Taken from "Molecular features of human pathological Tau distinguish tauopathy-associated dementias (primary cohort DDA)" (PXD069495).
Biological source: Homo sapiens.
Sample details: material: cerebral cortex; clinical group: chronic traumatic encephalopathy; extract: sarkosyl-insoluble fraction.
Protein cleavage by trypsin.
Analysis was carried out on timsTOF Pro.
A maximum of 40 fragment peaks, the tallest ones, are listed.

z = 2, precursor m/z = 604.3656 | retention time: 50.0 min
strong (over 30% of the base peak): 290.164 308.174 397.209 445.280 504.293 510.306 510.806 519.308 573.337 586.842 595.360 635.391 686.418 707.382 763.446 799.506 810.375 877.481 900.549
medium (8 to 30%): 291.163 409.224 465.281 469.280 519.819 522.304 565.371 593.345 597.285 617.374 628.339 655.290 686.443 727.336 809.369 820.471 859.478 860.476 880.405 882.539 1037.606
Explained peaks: {"445.280": "y4", "573.337": "y5 +Q", "686.418": "y6 +L", "799.506": "y7 +L", "900.549": "y8 +T", "1037.606": "y9 +H", "519.308": "y9(2+)", "308.174": "b3 +GIH", "409.224": "b4 +T", "522.304": "b5 +L", "635.391": "b6 +L", "763.446": "b7 +Q", "877.481": "b8 +N", "882.539": "y8-18", "510.306": "y9-18(2+)", "290.164": "b3-18", "504.293": "b5-18", "617.374": "b6-18", "859.478": "b8-18", "860.476": "b8-17", "595.360": "precursor-18(2+)", "465.281": "IHTL internal", "469.280": "LLQN internal", "510.806": "y9-18(2+) M+1"}
Sequences that fit:
* GIHTLLQNLAK	high
Mods: none | Chemical formula: C54H94N16O15 | Calculated mass: 1206.7085 Da | Error: +6.8 ppm | Intensity explained: 71% | Cleavages seen: 7 of 10 | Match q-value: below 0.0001 | Protein: BDNF/NT-3 growth factors receptor (NTRK2, Q16620) | Position in protein: 802-812